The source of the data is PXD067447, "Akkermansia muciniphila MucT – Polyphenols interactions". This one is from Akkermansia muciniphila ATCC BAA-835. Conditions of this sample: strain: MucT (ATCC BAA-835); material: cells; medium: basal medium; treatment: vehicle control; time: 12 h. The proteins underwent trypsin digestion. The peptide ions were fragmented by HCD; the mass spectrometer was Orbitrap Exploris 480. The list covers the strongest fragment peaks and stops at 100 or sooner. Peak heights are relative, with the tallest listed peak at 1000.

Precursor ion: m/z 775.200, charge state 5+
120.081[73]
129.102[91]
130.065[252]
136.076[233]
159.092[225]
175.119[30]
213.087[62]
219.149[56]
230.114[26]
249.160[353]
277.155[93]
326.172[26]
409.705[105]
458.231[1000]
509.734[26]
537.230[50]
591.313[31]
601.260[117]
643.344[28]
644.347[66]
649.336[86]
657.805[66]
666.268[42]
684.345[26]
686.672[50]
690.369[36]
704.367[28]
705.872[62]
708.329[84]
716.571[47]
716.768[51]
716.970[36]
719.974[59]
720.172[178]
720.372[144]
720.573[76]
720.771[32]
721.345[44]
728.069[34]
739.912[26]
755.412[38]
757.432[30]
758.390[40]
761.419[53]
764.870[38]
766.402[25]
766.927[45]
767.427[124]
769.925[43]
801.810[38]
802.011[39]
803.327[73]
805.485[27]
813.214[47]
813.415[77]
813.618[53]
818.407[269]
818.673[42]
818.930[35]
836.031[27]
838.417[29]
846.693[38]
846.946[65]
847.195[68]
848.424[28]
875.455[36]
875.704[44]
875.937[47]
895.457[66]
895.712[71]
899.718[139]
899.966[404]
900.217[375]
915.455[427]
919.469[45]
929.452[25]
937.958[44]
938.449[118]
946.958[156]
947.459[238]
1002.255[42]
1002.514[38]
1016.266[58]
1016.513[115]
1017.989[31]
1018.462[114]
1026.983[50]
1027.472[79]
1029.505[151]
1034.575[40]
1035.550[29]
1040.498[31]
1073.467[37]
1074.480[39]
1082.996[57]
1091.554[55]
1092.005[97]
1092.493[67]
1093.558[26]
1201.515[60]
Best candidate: YLPDLGIAHHTIGNALKPGDLFLTLGAGNVHEC[+71.0371]GMR
Confidence: 0.35
Not ruled out: none
Neutral mass: 3870.964 Da
Annotation: 249.160 is a2; 136.076 is immonium Y; 720.172 is y34^5 iso1; 1029.505 is y19^2; 720.372 is y34^5 iso2; 601.260 is y11^2; 277.155 is b2; 708.329 is y13^2; 720.573 is y34^5 iso3; 803.327 is y6; 120.081 is immonium F; 657.805 is y12^2; 1201.515 is y11; 719.974 is y34^5; 686.672 is y19^3; 537.230 is y4; 666.268 is y5; 1074.480 is y9 iso1; 764.870 is y14^2; 1073.467 is y9; 175.119 is y1; 838.417 is y15^2; 1093.558 is y20^2